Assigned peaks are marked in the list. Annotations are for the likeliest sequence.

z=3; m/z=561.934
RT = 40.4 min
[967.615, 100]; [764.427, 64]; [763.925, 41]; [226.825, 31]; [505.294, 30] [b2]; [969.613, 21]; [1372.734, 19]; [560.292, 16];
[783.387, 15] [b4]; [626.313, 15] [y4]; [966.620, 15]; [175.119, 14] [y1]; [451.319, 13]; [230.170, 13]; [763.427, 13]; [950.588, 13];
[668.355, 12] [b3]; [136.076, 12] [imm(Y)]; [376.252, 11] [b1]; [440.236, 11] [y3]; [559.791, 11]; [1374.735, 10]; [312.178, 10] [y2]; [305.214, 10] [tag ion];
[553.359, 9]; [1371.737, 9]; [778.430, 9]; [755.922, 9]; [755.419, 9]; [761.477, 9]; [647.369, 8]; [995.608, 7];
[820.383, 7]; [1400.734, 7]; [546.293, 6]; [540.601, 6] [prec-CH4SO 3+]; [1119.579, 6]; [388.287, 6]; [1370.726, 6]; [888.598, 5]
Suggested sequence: [TMTpro]-AEYDQM[Oxidation]WQHR
Match probability: 0.99
Molecular formula: C67[13C]7H107N19[15N]2O22S
Theoretical neutral mass: 1682.7796 Da
Explained intensity: 23%
Cleavages seen: 8 of 9
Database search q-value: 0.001
Residues whose order the peaks leave open: Q5-M6

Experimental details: The protease used was trypsin. Instrument used: Orbitrap Fusion Lumos.